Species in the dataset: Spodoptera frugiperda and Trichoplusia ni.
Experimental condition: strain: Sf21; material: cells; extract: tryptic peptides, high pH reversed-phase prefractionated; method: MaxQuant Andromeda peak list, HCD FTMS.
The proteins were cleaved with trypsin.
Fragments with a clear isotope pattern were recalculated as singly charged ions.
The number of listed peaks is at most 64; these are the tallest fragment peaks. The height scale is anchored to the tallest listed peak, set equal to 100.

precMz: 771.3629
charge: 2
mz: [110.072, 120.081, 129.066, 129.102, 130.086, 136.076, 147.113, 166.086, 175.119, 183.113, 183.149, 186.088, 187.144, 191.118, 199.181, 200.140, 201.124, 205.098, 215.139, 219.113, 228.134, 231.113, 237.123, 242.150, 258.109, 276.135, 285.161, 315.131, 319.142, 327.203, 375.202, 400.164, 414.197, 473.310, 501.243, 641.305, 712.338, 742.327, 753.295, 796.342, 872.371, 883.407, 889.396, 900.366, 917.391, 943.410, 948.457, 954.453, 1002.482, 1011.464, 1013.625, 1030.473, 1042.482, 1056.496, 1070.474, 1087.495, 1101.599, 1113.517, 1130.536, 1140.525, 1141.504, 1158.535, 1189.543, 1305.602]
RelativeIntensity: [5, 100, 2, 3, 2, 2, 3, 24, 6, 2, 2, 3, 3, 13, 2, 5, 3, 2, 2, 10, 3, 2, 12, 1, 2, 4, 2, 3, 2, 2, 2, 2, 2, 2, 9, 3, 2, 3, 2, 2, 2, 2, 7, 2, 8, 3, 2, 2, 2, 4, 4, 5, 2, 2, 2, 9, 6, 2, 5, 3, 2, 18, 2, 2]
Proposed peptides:
1) FGNQADHFLGAFAF (0.99)
Molecular formula: C74H96N18O19
Theoretical neutral mass: 1540.7099 Da
Mass error: +0.9 ppm
Share of listed intensity explained: 66%
Backbone bonds with an ion: 8 of 13
Neutral mass: 1540.711 Da
Residues whose order the peaks leave open: F1-G2, Q4-F8
Fragment annotation: 120.081 = immonium F; 166.086 = y1+; 1158.535 = b11+; 237.123 = y2+; 219.113 = y2-H2O+; 1087.495 = b10+; 917.391 = b8+; 889.396 = a8+; 110.072 = immonium H; 1130.536 = a11+; 1030.473 = b9+; 276.135 = int GAF; 315.131 = int QAD; 1140.525 = b11-H2O+; 1305.602 = b12+; 205.098 = b2+; 1141.504 = b11-NH3+; 319.142 = b3+; 753.295 = b7-NH3+; 129.066 = int GA; 1002.482 = a9+; 1070.474 = b10-NH3+; 400.164 = int DHF; 900.366 = b8-NH3+; 242.150 = int LGA